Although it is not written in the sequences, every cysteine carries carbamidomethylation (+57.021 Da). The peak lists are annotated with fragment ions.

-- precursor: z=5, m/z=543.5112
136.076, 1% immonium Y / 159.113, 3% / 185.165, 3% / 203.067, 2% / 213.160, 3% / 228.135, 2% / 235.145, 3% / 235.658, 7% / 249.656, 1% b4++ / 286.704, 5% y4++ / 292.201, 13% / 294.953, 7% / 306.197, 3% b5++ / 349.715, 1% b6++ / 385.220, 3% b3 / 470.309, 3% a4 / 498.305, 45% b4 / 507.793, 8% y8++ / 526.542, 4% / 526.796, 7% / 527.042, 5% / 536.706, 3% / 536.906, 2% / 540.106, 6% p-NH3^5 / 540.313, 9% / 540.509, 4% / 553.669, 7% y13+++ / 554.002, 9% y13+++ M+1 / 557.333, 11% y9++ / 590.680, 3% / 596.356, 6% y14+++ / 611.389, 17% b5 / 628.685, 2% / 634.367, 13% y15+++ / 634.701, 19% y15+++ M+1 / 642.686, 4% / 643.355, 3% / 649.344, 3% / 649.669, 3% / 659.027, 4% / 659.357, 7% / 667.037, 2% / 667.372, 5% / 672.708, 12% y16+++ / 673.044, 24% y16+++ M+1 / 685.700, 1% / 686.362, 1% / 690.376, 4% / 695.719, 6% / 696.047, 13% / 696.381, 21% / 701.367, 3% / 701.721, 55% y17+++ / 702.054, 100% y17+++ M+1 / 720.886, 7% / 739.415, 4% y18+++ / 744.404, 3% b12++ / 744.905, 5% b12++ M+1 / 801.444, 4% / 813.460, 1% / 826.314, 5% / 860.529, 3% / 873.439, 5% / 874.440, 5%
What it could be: {"VRELISDNQYRLIVNVNDLRRK": "almost certain, 99%"}
Mass error: +1.8 ppm
Cleavages seen: 11 of 21
Protein: DNA replication licensing factor MCM3 (MCM3, P25205)
Residues: 36-57
Taxon: Homo sapiens

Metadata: Taxon: Homo sapiens. Protease: trypsin. Fragmentation | HCD.